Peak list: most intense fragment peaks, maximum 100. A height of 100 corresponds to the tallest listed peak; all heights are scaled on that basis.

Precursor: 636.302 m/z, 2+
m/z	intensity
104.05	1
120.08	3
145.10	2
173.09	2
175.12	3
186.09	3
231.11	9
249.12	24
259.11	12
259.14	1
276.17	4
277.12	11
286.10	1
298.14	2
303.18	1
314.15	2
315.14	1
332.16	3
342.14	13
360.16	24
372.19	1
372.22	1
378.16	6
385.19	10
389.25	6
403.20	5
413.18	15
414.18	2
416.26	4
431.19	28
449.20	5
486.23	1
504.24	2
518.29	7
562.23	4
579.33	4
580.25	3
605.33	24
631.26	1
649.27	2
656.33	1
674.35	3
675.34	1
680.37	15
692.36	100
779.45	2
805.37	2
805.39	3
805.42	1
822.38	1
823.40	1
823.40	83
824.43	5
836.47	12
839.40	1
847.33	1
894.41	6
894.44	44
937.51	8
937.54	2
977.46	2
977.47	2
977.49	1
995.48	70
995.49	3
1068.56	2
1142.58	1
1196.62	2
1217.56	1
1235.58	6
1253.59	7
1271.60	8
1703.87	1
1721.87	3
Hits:
1. EFTAMSSELTR	99%
Modified residues: none
Elemental formula: C53H86N14O20S
Calculated monoisotopic mass: 1270.5864 Da
Explained intensity: 63%
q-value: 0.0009
Precursor neutral mass: 1270.589 Da
Order taken from the database: E1-F2
Assignments: y1 (175.12); y2 (276.17); y3 (389.25); y4 (518.29); y5 (605.33); y6 (692.36); y7 (823.40); y8 (894.44); y9 (995.48); b2 (277.12); b3 (378.16); b4 (449.20); b5 (580.25); y2-NH3 (259.14); y3-NH3 (372.22); y6-H2O (674.35); y6-NH3 (675.34); y7-H2O (805.39); y7-H2O^2 (403.20); y9-H2O (977.47); b2-H2O (259.11); b3-H2O (360.16); b4-H2O (431.19); b5-H2O (562.23); b6-H2O (649.27); a2 (249.12); precursor (1271.60); int(TA-CO) (145.10); int(TA) (173.09); imm M (104.05); imm F (120.08)

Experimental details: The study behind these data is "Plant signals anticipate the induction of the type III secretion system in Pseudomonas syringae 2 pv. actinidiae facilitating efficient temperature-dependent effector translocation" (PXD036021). Taxonomy: Pseudomonas syringae. The peptides result from digestion with trypsin. Which instrument? TripleTOF 5600.